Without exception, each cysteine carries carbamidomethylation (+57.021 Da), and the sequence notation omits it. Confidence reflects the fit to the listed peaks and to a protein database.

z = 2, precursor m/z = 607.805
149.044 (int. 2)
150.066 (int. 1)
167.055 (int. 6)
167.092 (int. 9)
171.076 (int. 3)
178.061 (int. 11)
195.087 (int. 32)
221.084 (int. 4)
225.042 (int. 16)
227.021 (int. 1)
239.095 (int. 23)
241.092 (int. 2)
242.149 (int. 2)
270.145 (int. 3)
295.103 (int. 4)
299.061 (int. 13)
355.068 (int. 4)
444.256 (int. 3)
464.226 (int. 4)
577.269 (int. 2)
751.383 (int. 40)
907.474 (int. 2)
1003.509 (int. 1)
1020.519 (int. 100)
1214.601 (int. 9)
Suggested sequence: GHP[Oxidation]GVP[Oxidation]GHP[Oxidation]GVR
Confidence: 40%
Not ruled out: something else (60%)
Measured neutral mass: 1213.595 Da
Explained peaks: 1020.519 -> y10, 751.383 -> y7, 195.087 -> b2, 1214.601 -> p, 167.092 -> a2, 464.226 -> b5, 171.076 -> internal-P[Oxidation]G, 444.256 -> y4, 270.145 -> internal-P[Oxidation]GV, 577.269 -> b6, 907.474 -> y9

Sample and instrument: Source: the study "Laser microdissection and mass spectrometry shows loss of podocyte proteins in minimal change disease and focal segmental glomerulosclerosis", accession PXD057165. Sample from Homo sapiens. Digestion enzyme: trypsin. The peptides were measured on Q Exactive.